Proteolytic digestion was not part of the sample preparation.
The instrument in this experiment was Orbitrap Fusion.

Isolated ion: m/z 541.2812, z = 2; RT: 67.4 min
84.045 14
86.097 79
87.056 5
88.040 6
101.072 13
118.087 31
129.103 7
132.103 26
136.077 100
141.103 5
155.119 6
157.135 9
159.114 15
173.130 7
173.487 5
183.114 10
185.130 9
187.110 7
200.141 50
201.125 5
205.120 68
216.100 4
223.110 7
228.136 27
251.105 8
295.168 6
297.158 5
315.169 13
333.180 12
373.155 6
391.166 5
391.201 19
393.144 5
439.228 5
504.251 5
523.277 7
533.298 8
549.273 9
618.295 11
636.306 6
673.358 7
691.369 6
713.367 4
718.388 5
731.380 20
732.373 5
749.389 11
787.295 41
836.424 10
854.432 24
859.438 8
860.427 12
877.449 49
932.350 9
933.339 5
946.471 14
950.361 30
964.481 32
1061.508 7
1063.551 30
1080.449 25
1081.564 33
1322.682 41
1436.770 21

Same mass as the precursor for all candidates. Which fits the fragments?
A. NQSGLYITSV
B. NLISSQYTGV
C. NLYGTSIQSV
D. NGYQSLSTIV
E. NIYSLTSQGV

Choice C, NLYGTSIQSV. Matching the b and y ions to the spectrum gives 4 for A, 5 for B, 13 for C, 2 for D and 6 for E.

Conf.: firm
Labelled peaks: y(1) = 118.087, y(2) = 205.120, y(3) = 333.180, y(5) = 533.298, y(7) = 691.369, y(8) = 854.432, b(2) = 228.136, b(3) = 391.201, b(5) = 549.273, b(6) = 636.306, b(7) = 749.389, b(8) = 877.449, b(9) = 964.481, y(2)-H2O = 187.110, y(3)-H2O = 315.169, y(7)-H2O = 673.358, y(8)-H2O = 836.424, b(6)-H2O = 618.295, b(7)-H2O = 731.380, b(8)-H2O = 859.438, b(8)-NH3 = 860.427, b(9)-H2O = 946.471, a(1) = 87.056, a(2) = 200.141, prec = 1081.564, int(SI-CO) = 173.130, int(SI-H2O) = 183.114, int(SI) = 201.125, int(QS) = 216.100, immonium Q-NH3 = 84.045, immonium L/I = 86.097, immonium Q = 101.072, immonium Y = 136.077